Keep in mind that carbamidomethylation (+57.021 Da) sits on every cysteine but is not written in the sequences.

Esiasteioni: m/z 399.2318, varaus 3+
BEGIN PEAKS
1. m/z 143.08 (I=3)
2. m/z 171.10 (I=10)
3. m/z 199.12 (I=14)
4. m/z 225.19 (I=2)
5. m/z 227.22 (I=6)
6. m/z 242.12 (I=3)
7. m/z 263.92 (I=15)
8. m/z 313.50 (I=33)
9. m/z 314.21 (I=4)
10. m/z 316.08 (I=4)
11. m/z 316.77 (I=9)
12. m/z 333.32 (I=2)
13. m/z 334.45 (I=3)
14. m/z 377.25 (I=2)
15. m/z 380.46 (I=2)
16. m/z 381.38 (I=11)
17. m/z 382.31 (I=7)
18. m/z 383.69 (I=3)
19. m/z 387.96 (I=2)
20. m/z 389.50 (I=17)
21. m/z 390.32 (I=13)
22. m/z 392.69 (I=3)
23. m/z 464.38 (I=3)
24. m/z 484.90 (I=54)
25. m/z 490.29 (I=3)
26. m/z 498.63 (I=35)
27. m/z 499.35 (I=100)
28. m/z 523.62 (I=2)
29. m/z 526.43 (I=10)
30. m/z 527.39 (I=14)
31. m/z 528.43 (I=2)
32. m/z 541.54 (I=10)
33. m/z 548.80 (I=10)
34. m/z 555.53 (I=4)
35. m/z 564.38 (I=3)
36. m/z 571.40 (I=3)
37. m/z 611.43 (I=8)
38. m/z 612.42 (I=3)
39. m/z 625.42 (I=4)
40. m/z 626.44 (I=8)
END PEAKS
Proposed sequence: none found

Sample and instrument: Species sampled: Staphylococcus aureus subsp. aureus str. Newman. Protease used: trypsin. Fragmented by CID. Expect fragment mass errors of up to 0.5 m/z.